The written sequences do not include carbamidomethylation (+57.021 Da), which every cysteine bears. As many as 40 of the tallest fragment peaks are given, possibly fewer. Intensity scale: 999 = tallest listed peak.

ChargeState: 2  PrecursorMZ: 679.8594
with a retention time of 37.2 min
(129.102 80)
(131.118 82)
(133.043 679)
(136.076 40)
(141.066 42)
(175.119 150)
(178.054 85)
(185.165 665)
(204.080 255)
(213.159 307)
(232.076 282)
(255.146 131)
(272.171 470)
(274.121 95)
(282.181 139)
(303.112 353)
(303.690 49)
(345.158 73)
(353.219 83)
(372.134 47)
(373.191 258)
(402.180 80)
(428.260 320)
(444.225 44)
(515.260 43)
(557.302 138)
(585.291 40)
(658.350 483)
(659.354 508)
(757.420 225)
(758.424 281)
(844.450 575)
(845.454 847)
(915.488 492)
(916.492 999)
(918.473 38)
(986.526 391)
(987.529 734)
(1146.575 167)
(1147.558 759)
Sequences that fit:
#1 VLCAASVTEGVPR (prob. 0.99)
Chemical formula: C57H99N17O19S | Calculated mass: 1357.7024 Da | Error: +1.4 ppm | Matched intensity: 56% | Bond coverage: 10 of 12 | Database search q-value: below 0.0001
Marked peaks: 175.119: y1 | 272.171: y2 | 428.260: y4 | 557.302: y5 | 658.350: y6 | 757.420: y7 | 844.450: y8 | 915.488: y9 | 986.526: y10 | 213.159: b2 | 373.191: b3 | 444.225: b4 | 515.260: b5 | 255.146: y2-17 | 185.165: a2 | 204.080: internal-CA-28 | 232.076: internal-CA | 274.121: internal-LC | 303.112: internal-CAA | 345.158: internal-LCA | 133.043: Imm-C(cam)

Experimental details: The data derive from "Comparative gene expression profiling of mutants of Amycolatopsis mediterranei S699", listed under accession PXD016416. Material from Amycolatopsis mediterranei S699 was analysed. For digestion, trypsin was used. Data acquired on Q Exactive.